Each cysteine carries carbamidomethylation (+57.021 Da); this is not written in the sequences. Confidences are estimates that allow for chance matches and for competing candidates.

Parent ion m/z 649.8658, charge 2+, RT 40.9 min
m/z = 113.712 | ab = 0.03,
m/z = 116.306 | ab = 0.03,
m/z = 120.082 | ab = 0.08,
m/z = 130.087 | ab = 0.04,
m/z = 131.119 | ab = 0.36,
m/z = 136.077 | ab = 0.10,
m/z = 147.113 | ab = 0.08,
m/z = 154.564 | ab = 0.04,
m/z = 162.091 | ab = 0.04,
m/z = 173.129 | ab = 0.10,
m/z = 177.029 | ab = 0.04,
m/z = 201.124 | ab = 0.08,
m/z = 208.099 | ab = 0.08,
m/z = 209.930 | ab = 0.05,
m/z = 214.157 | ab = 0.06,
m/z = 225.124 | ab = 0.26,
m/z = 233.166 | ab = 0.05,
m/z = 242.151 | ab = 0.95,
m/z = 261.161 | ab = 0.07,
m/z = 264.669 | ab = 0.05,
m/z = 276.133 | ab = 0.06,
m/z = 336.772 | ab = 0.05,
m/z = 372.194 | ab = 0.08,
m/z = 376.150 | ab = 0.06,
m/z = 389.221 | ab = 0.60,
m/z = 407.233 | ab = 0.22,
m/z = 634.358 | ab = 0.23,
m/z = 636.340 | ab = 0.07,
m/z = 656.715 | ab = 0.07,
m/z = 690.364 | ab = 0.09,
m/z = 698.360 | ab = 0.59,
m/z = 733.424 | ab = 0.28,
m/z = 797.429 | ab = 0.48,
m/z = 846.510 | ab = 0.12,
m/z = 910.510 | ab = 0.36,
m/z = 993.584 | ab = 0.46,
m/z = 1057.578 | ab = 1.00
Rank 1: IQFLVYQM[+15.9949]LK [99%]
Mods: oxidation on M8
Chemical formula: C62H99N13O15S
Cleavages seen: 6 of 9
Protein: Mitogen-activated protein kinase 12 (MAPK12, P53778)
Residues: 130-139
Protein's organism: Homo sapiens
Order taken from the database: I1-Q2, Y6-Q7, M8-L9
Annotation:
m/z = 113.712 | ab = 0.03 | ann = ?,
m/z = 116.306 | ab = 0.03 | ann = ?,
m/z = 120.082 | ab = 0.08 | ann = Imm-F,
m/z = 130.087 | ab = 0.04 | ann = y1-NH3,
m/z = 131.119 | ab = 0.36 | ann = ?,
m/z = 136.077 | ab = 0.10 | ann = Imm-Y,
m/z = 147.113 | ab = 0.08 | ann = y1,
m/z = 154.564 | ab = 0.04 | ann = ?,
m/z = 162.091 | ab = 0.04 | ann = ?,
m/z = 173.129 | ab = 0.10 | ann = ?,
m/z = 177.029 | ab = 0.04 | ann = ?,
m/z = 201.124 | ab = 0.08 | ann = ?,
m/z = 208.099 | ab = 0.08 | ann = ?,
m/z = 209.930 | ab = 0.05 | ann = ?,
m/z = 214.157 | ab = 0.06 | ann = a2,
m/z = 225.124 | ab = 0.26 | ann = b2-NH3,
m/z = 233.166 | ab = 0.05 | ann = FL-CO internal,
m/z = 242.151 | ab = 0.95 | ann = b2,
m/z = 261.161 | ab = 0.07 | ann = FL internal,
m/z = 264.669 | ab = 0.05 | ann = ?,
m/z = 276.133 | ab = 0.06 | ann = QF internal,
m/z = 336.772 | ab = 0.05 | ann = ?,
m/z = 372.194 | ab = 0.08 | ann = b3-NH3,
m/z = 376.150 | ab = 0.06 | ann = ?,
m/z = 389.221 | ab = 0.60 | ann = b3,
m/z = 407.233 | ab = 0.22 | ann = y3,
m/z = 634.358 | ab = 0.23 | ann = y5-CH4SO,
m/z = 636.340 | ab = 0.07 | ann = ?,
m/z = 656.715 | ab = 0.07 | ann = ?,
m/z = 690.364 | ab = 0.09 | ann = ?,
m/z = 698.360 | ab = 0.59 | ann = y5,
m/z = 733.424 | ab = 0.28 | ann = y6-CH4SO,
m/z = 797.429 | ab = 0.48 | ann = y6,
m/z = 846.510 | ab = 0.12 | ann = y7-CH4SO,
m/z = 910.510 | ab = 0.36 | ann = y7,
m/z = 993.584 | ab = 0.46 | ann = y8-CH4SO,
m/z = 1057.578 | ab = 1.00 | ann = y8

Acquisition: Sample species: Homo sapiens. Enzymatic digestion was performed using trypsin. Fragmentation = HCD.